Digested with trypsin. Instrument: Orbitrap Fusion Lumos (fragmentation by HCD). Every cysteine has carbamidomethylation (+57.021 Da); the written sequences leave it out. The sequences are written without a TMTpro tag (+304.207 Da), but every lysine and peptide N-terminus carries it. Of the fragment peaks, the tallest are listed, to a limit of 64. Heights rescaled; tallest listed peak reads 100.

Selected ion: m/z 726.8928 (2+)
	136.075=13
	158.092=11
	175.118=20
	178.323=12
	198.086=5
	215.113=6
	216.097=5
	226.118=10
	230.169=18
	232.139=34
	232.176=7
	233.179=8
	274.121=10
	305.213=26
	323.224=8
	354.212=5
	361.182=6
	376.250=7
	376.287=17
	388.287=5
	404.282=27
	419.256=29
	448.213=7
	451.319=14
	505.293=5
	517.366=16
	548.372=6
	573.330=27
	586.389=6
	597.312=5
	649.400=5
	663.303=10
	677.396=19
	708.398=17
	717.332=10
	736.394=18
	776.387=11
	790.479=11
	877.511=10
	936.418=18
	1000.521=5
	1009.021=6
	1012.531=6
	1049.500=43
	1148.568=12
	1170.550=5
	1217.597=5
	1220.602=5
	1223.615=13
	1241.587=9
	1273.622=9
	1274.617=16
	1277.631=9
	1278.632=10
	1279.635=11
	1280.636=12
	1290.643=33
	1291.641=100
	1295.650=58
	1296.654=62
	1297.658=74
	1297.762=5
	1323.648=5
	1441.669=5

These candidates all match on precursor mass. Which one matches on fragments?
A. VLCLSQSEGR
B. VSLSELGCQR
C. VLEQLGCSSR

A
b and y ions that find a matching peak: 13 for A, 3 for B and 5 for C.

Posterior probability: 99%
Assignments:
y1-NH3: 158.09
y1: 175.12
y2-NH3: 215.11
y2: 232.14
whole tag: 305.21
y3: 361.18
a1: 376.29
b1: 404.28
y4: 448.21
b2: 517.37
a3: 649.40
y6: 663.30
b3: 677.40
y7: 776.39
b4: 790.48
b5: 877.51
y8: 936.42
y9: 1049.50